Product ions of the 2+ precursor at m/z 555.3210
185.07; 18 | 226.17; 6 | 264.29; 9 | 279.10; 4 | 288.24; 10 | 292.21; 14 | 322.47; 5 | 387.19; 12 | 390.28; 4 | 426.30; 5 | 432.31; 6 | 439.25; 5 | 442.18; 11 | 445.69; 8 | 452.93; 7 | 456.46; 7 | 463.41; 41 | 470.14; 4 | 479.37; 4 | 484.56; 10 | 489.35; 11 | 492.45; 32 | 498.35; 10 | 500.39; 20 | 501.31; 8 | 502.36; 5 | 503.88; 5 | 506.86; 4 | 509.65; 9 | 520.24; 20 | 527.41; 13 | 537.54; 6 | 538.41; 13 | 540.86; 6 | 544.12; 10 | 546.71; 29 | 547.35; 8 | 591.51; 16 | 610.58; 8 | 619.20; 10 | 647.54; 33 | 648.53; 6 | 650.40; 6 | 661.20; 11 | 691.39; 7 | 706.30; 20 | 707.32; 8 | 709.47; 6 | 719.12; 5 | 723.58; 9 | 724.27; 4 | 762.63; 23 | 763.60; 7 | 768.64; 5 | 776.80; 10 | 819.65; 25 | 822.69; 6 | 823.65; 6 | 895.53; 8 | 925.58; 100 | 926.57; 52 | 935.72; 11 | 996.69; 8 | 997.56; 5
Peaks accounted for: b2 at 185.07, y2 at 288.24, y3 at 387.19, b4 or y7(2+) at 463.41, y4 at 500.39, y4 iso1 at 501.31, precursor-H2O(2+) at 546.71, y5 at 647.54, y5 iso1 at 648.53, b6 at 723.58, y6 at 762.63, y6 iso1 at 763.60, b7 at 822.69, y7 at 925.58, y7 iso1 at 926.57, b8 at 935.72, y8 at 996.69, y8 iso1 at 997.56
Suggested sequence: IAYDFLVLR - secure, 99%
Mods: none
Formula: C54H84N12O13
Calculated monoisotopic mass: 1108.6281 Da
Mass error: -0.6 ppm
Cleavages seen: 8 of 8
Neutral mass: 1108.627 Da
Order not fixed by the main ion series: none

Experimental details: The study covers Bathymodiolus thermophilus and Bathymodiolus azoricus. Recorded for this sample: material: gill tissue. Proteins were digested with trypsin. Fragments were measured at unit resolution, so match them within 0.5 m/z.